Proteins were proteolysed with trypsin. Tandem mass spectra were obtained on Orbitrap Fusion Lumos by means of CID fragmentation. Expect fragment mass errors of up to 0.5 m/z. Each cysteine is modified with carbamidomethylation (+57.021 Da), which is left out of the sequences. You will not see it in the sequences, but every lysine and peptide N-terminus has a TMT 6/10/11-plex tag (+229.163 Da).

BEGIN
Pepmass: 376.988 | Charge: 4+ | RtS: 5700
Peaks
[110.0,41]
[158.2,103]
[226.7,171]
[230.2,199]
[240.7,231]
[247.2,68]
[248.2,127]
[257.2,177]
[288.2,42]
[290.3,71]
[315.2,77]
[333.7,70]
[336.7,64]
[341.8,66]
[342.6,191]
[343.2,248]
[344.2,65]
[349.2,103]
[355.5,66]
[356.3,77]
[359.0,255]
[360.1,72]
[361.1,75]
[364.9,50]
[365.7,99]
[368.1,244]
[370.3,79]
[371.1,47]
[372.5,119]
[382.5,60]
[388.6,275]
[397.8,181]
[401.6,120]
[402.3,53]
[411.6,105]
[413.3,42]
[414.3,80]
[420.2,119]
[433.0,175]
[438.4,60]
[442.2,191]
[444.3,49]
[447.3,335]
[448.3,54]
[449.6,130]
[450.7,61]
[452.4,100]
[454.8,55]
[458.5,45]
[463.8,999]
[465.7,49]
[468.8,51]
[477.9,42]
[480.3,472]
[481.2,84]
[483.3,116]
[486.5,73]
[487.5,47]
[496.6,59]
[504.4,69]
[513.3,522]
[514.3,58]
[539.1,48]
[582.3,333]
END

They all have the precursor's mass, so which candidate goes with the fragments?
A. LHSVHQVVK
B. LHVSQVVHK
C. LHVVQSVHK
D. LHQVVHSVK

B
Ion matches (b and y): 12 for A, 16 for B, 13 for C and 10 for D.

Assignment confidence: 99%
Peak assignments: 110.0 immonium H; 240.7 b2^2+; 257.2 y2^2+; 343.2 b1; 356.3 y4^2+; 372.5 parent-H2O^4+; 397.8 b5^2+; 420.2 y5^2+; 447.3 b6^2+; 452.4 a2; 463.8 y6^2+; 480.3 b2; 481.2 b2 iso1; 513.3 y2; 514.3 y2 iso1; 582.3 y8^2+